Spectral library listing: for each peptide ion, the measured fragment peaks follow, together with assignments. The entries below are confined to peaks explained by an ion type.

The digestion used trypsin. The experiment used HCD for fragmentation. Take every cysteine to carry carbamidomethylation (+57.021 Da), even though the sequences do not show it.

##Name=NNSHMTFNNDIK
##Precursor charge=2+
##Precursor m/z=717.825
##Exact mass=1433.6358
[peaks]
229.093: 59 <b2> / 260.197: 93 <y2> / 584.229: 51 <b5> / 603.316: 54 <y5> /
834.393: 31 <y7-NH3> / 851.430: 85 <y7> / 982.472: 100 <y8> / 1119.509: 37 <y9> /
1175.443: 33 <b10>
ID confidence: very high

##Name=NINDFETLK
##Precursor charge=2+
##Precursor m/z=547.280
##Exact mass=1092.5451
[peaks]
120.081: 15 <immonium F> / 129.102: 29 <y1-H2O> / 130.087: 12 <y1-NH3> / 147.113: 20 <y1> /
200.139: 100 <a2> / 211.108: 4 <b2-NH3> / 228.134: 7 <b2> / 230.078: 5 <int. ND> /
260.196: 8 <y2> / 361.244: 12 <y3> / 377.142: 6 <int. NDF> / 378.167: 4 <int. FET> /
490.285: 4 <y4> / 506.192: 4 <int. NDFE> / 637.357: 9 <y5> / 752.378: 9 <y6> /
866.426: 43 <y7> / 979.518: 4 <y8>
ID confidence: very high

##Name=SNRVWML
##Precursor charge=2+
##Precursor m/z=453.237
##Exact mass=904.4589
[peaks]
104.053: 100 <immonium M> / 132.102: 60 <y1> / 159.093: 66 <immonium W> / 358.182: 40 <b3> /
457.246: 55 <b4> / 643.329: 82 <b5> / 774.377: 48 <b6>
ID confidence: high

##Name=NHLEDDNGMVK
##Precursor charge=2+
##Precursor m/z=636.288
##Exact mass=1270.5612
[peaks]
147.113: 52 <y1> / 235.082: 61 <b2-NH3> / 246.181: 24 <y2> / 252.110: 100 <b2> /
348.167: 13 <b3-NH3> / 365.192: 20 <b3> / 548.291: 16 <y5> / 579.271: 12 <y10++> /
778.343: 15 <y7> / 895.360: 24 <b8> / 907.382: 40 <y8> / 1009.377: 12 <b9-NH3> /
1020.473: 43 <y9>
ID confidence: very high